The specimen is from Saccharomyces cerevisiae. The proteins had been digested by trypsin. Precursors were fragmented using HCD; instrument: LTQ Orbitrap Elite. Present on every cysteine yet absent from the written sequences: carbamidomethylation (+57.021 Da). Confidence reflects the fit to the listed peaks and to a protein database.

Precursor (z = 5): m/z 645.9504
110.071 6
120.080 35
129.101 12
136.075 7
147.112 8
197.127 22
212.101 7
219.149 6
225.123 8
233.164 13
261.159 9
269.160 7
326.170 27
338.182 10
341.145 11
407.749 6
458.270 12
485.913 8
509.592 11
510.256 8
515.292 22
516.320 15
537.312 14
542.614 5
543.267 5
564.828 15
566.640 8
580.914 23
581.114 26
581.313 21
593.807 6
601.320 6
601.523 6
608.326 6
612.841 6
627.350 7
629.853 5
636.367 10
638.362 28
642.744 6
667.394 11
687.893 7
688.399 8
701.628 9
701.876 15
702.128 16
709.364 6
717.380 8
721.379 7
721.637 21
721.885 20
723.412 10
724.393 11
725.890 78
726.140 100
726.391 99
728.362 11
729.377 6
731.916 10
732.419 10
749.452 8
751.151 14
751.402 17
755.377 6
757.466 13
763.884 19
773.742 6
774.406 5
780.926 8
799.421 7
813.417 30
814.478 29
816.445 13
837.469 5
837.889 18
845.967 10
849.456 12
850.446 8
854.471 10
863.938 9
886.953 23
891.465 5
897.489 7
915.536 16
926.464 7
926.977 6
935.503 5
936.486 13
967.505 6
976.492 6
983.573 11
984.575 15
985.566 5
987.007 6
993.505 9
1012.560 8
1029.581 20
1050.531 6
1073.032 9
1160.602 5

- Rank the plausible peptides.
  (-17.03)-QLTPNEIKELEHLHDAVFVNTGLQNVRK, 0.99

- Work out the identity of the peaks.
  - imm. H, 110.071
- imm. F, 120.080
- y1-18, 129.101
- y1, 147.112
- a2, 197.127
- b2, 225.123
- b3, 326.170
- internal PNE, 341.145
- y7^2+, 407.749
- y8^2+, 458.270
- b9-17^2+, 510.256
- y9^2+, 515.292
- y4, 516.320
- y10^2+, 564.828
- y15^3+, 566.640
- y25^5+, 580.914
- y25^5+ 13C, 581.114
- y25^5+ 13C2, 581.313
- y5-17, 627.350
- y11-17^2+, 629.853
- y11^2+, 638.362
- y12^2+, 687.893
- y12^2+ 13C, 688.399
- y13^2+, 723.412
- y6, 757.466
- y20^3+, 773.742
- y14^2+, 780.926
- y21^3+, 816.445
- y15^2+, 849.456
- y16-17^2+, 897.489
- y8, 915.536
- b16^2+, 926.464
- y25^3+, 967.505
- y9-17, 1012.560
- y9, 1029.581